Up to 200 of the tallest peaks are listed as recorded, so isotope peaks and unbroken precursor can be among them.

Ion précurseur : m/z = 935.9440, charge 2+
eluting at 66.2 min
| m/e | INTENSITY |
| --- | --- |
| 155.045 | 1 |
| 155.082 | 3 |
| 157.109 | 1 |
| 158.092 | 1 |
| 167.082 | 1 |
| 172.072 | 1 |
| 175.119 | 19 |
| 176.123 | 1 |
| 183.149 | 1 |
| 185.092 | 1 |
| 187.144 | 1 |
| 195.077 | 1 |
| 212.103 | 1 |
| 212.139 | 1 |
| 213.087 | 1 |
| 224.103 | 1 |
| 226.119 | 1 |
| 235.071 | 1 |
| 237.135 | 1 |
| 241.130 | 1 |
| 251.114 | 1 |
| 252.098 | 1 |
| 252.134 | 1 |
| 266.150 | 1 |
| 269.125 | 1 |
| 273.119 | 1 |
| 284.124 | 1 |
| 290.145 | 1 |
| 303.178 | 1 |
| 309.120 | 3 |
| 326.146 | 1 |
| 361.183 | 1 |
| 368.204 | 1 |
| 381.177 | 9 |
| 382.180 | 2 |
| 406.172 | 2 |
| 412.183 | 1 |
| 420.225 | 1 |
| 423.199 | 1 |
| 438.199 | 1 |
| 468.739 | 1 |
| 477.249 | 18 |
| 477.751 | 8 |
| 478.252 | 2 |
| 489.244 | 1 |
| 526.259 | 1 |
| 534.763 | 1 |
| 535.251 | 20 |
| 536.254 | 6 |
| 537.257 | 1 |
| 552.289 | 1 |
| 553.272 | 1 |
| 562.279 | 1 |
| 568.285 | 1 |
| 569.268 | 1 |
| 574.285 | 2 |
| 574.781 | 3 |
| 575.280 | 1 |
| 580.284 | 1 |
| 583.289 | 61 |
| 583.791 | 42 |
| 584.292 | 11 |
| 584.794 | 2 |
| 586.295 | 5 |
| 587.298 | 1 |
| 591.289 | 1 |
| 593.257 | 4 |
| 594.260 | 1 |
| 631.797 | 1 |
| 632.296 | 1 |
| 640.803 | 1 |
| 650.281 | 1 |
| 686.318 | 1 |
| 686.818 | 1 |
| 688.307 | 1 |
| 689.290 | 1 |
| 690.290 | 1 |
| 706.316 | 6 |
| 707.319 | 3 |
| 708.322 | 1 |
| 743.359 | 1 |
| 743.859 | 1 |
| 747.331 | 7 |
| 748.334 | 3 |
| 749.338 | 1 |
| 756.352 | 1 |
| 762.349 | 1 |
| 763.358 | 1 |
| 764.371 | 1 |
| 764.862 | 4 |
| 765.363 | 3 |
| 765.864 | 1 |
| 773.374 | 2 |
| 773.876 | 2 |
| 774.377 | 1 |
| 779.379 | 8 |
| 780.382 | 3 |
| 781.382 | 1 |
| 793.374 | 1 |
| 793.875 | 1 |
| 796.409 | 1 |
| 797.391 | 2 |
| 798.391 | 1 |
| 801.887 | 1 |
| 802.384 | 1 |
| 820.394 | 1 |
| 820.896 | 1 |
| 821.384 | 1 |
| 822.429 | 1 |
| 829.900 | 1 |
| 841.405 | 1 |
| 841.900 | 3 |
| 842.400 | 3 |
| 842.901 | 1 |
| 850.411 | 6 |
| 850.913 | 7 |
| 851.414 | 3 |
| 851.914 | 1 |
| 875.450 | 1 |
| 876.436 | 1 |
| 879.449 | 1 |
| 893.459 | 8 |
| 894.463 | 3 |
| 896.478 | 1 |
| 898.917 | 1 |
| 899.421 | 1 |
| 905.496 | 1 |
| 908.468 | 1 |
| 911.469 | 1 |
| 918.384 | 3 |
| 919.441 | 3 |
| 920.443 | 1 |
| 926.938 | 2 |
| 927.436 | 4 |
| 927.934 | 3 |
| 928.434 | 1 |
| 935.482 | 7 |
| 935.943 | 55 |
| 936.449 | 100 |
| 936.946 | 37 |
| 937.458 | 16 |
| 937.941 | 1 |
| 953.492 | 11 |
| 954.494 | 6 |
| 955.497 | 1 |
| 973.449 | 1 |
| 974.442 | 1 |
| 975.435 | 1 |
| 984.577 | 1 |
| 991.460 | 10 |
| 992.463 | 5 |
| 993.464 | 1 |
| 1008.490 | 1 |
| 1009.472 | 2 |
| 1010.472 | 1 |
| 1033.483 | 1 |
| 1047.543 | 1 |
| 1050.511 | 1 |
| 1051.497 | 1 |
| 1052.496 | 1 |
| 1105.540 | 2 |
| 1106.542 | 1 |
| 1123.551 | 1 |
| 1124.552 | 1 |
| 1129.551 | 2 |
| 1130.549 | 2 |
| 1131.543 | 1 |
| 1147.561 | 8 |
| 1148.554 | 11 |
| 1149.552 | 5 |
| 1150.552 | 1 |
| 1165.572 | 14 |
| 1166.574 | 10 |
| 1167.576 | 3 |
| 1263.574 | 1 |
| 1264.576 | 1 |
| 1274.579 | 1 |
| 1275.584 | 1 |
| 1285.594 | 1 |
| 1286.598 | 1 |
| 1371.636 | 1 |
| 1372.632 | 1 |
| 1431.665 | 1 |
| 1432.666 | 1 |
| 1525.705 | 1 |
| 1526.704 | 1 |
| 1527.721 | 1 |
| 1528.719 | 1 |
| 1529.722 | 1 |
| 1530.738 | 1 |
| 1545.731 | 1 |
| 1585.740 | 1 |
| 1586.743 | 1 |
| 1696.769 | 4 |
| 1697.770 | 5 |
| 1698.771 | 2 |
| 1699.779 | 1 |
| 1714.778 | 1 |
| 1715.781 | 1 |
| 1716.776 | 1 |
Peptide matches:
  GNPGPPADPDGGPRPQADR (secure, 99%)
Elemental formula: C77H119N27O28 | Calculated monoisotopic mass: 1869.8718 Da | Backbone bonds with an ion: 14 of 18 | Organism: Homo sapiens | Observed mass: 1869.873 Da | Order not shown by the fragments: G1-N2, P6-A7, G12-R14
Marked peaks:
175.119 → y1 +R
290.145 → y2 +D
361.183 → y3 +A
489.244 → y4 +Q
586.295 → y5 +P
896.478 → y8 +GPR
953.492 → y9 +G
477.249 → y9^2
534.763 → y10^2 +D
1165.572 → y11 +P
583.289 → y11^2
640.803 → y12^2 +D
1545.731 → y15 +PPA
773.374 → y15^2
801.887 → y16^2 +G
850.411 → y17^2 +P
172.072 → b2 +GN
269.125 → b3 +P
326.146 → b4 +G
423.199 → b5 +P
591.289 → b7 +PA
706.316 → b8 +D
1285.594 → b14
1696.769 → b18
157.109 → y1-H2O
158.092 → y1-NH3
273.119 → y2-NH3
568.285 → y5-H2O
569.268 → y5-NH3
822.429 → y7-NH3
879.449 → y8-NH3
468.739 → y9-NH3^2
1050.511 → y10-H2O
1051.497 → y10-NH3
1147.561 → y11-H2O
1148.554 → y11-NH3
574.285 → y11-H2O^2
574.781 → y11-NH3^2
1263.574 → y12-NH3
631.797 → y12-H2O^2
632.296 → y12-NH3^2
1431.665 → y14-NH3
1528.719 → y15-NH3
764.371 → y15-H2O^2
764.862 → y15-NH3^2
1585.740 → y16-NH3
793.374 → y16-NH3^2
841.405 → y17-H2O^2
841.900 → y17-NH3^2
898.917 → y18-NH3^2
155.045 → b2-NH3
251.114 → b3-H2O
252.098 → b3-NH3
309.120 → b4-NH3
406.172 → b5-NH3
688.307 → b8-H2O
689.290 → b8-NH3
241.130 → a3
926.938 → parent-H2O^2
927.436 → parent-NH3^2
935.943 → parent^2
155.082 → internal PG
185.092 → internal DP-CO
212.103 → internal NP
213.087 → internal DP
226.119 → internal PQ
252.134 → internal PGP
266.150 → internal PPA
284.124 → internal PAD
368.204 → internal GGPR
381.177 → internal PPAD
412.183 → internal PQAD
420.225 → internal PGPPA
535.251 → internal PGPPAD
580.284 → internal PDGGPR
593.257 → internal PPADPD
176.123 → y1 M+1
382.180 → internal PPAD M+1
477.751 → y9^2 M+1
478.252 → y9^2 M+2
536.254 → internal PGPPAD M+1
537.257 → internal PGPPAD M+2
575.280 → y11-NH3^2 M+1
583.791 → y11^2 M+1
584.292 → y11^2 M+2
584.794 → y11^2 M+3
587.298 → y5 M+1
594.260 → internal PPADPD M+1
690.290 → b8-NH3 M+1
707.319 → b8 M+1
708.322 → b8 M+2
765.363 → y15-NH3^2 M+1
765.864 → y15-NH3^2 M+2
773.876 → y15^2 M+1
774.377 → y15^2 M+2
793.875 → y16-NH3^2 M+1
802.384 → y16^2 M+1
842.400 → y17-NH3^2 M+1
842.901 → y17-NH3^2 M+2
850.913 → y17^2 M+1
851.414 → y17^2 M+2
851.914 → y17^2 M+3
899.421 → y18-NH3^2 M+1
927.934 → parent-NH3^2 M+1
928.434 → parent-NH3^2 M+2
936.449 → parent^2 M+1
936.946 → parent^2 M+2
954.494 → y9 M+1
955.497 → y9 M+2
1052.496 → y10-NH3 M+1
1149.552 → y11-NH3 M+1
1150.552 → y11-NH3 M+2
1166.574 → y11 M+1
1167.576 → y11 M+2
1264.576 → y12-NH3 M+1
1286.598 → b14 M+1
1432.666 → y14-NH3 M+1
1529.722 → y15-NH3 M+1
1530.738 → y15-NH3 M+2
1586.743 → y16-NH3 M+1
1697.770 → b18 M+1
1698.771 → b18 M+2
1699.779 → b18 M+3

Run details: The sample is from Homo sapiens. The protease used was trypsin. Setup: Orbitrap Exploris 480, HCD.